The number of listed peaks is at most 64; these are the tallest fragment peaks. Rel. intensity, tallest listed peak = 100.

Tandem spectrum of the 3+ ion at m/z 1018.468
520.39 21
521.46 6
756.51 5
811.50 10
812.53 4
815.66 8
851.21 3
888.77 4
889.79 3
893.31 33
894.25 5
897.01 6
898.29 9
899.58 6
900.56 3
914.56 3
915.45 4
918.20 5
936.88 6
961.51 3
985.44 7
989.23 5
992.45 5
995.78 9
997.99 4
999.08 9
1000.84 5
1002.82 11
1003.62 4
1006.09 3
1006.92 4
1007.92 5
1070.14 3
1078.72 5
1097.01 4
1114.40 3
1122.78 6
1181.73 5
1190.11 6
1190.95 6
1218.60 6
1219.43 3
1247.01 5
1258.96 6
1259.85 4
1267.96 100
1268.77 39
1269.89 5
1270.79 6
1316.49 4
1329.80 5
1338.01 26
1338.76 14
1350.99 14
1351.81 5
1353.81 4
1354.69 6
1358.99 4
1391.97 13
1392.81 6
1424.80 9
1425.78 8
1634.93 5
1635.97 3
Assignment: [TMT6plex]-MMYGVSPWGDAPIDFENSAHVPC[Trioxidation]PR, 0.85
Formula: C131[13C]4H198N33[15N]O41S3 | Theoretical neutral mass: 3052.3720 Da | Cleavages seen: 11 of 24 | Organism: Mus musculus | Precursor neutral mass: 3052.382 Da | Residues the ladder does not order: M1-V5, G9-D10, P12-I13, D14-N17, S18-A19, H20-V21, P22-C23, P24-R25
Marked peaks:
- y4, 520.39
- y4 isotope, 521.46
- y6, 756.51
- b5, 811.50
- b5 isotope, 812.53
- y14++, 815.66
- y15++, 851.21
- y8, 914.56
- b7, 995.78
- y19++, 1078.72
- b8, 1181.73
- b21++, 1267.96
- b10, 1353.81
- b23++, 1391.97
- b11, 1424.80
- b11 isotope, 1425.78
- b13, 1634.93
- b13 isotope, 1635.97

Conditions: The sample analysed here came from Mus musculus. Conditions of this sample: strain: CL4 TCR transgenic BALB/c; material: CD8+ cytotoxic T cells; medium: IL-2 medium; extract: streptavidin pull-down of APEX2 biotinylated proteins. Proteolytic enzyme: trypsin. Instrument used: Orbitrap Fusion. Fragmentation used: CID. Fragment tolerance: 0.5 m/z.